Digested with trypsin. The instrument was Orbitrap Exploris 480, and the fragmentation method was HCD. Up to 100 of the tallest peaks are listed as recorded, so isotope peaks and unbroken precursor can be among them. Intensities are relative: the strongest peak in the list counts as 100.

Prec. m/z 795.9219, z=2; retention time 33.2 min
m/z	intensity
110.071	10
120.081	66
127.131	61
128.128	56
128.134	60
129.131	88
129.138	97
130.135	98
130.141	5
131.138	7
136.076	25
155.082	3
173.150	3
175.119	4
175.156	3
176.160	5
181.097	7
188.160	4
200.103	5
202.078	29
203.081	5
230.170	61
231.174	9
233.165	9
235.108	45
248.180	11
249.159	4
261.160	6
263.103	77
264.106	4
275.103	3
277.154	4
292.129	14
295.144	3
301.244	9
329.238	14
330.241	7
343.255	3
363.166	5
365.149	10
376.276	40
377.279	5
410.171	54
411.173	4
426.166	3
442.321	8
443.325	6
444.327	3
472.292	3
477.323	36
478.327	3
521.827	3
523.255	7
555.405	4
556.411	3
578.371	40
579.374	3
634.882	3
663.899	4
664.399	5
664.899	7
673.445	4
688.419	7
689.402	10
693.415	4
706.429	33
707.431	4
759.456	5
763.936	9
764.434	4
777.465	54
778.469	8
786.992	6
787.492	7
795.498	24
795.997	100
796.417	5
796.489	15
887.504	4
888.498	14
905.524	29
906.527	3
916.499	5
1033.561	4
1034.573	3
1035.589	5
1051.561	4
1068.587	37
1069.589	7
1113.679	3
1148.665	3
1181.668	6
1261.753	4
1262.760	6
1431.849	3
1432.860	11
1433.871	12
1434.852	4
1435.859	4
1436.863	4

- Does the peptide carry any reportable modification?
  Yes. The peptide carries the following: a TMT 6/10/11-plex tag on K11.

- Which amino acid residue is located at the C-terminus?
  Lysine (K)

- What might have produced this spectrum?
  DFFIYQAQTTK[+229.1629] (prob. 99%)

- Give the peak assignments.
  reporter at 130.135; reporter at 129.138; reporter at 129.131; b2 at 263.103; imm(F) at 120.081; reporter at 127.131; tag ion at 230.170; reporter at 128.134; reporter at 128.128; b3 at 410.171; y5 at 777.465; a2 at 235.108; y1 at 376.276; y3 at 578.371; y7 at 1068.587; y2 at 477.323; y4 at 706.429; y6 at 905.524; imm(Y) at 136.076; int(YQ) at 292.129; y6-NH3 at 888.498; y4-NH3 at 689.402; int(FI-CO) at 233.165; tag ion M+1 at 231.174; y5 M+1 at 778.469; y4-H2O at 688.419; reporter at 131.138; y7 M+1 at 1069.589; b4 at 523.255; int(FI) at 261.160; y8 at 1181.668; y1 M+1 at 377.279; reporter at 130.141; int(QA) at 200.103; y5-H2O at 759.456; int(YQA) at 363.166; b2 M+1 at 264.106; y4 M+1 at 707.431; b3 M+1 at 411.173; y7-NH3 at 1051.561; int(IY-CO) at 249.159; int(IY) at 277.154; y2 M+1 at 478.327; y3 M+1 at 579.374; y6 M+1 at 906.527; int(FF) at 295.144